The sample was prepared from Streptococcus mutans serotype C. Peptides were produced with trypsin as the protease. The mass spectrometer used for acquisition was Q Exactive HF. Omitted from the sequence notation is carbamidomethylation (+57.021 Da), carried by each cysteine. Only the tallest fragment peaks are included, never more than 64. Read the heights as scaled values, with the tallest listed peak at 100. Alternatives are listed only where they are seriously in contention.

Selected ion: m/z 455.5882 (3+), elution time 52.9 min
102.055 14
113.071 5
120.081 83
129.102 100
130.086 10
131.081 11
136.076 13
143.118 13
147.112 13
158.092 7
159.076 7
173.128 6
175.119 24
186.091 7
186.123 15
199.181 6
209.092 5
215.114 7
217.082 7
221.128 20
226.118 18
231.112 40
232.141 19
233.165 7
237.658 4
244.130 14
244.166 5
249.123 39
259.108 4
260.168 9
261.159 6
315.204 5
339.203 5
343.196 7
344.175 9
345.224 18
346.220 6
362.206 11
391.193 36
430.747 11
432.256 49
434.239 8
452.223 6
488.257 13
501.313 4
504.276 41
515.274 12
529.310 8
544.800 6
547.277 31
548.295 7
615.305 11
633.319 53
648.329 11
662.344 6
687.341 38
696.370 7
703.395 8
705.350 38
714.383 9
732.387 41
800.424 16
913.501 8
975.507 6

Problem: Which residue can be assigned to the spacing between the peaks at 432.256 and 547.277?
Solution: That is a gap of 115.021, so it matches aspartate (D) (residue mass 115.027).

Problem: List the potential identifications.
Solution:
  GKTFLLGTDSLGR (confident)

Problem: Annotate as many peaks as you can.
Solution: 120.081 is immonium F | 158.092 is y1-NH3+ | 175.119 is y1+ | 186.123 is b2+ | 215.114 is y2-NH3+ | 232.141 is y2+ | 344.175 is y7-H2O++ | 345.224 is y3+ | 362.206 is TFL internal | 432.256 is y4+ | 434.239 is b4+ | 529.310 is b5-H2O+ | 547.277 is y5+ | 648.329 is y6+ | 687.341 is y7-H2O+ | 705.350 is y7+ | 800.424 is y8-H2O+ | 913.501 is y9-H2O+
Probable co-eluting peptide: EFLDKVELSER (3+, m/z 455.57): 391.193 is y3+ | 504.276 is y4+ | 633.319 is b5+ | 732.387 is b6+ | 975.507 is y8+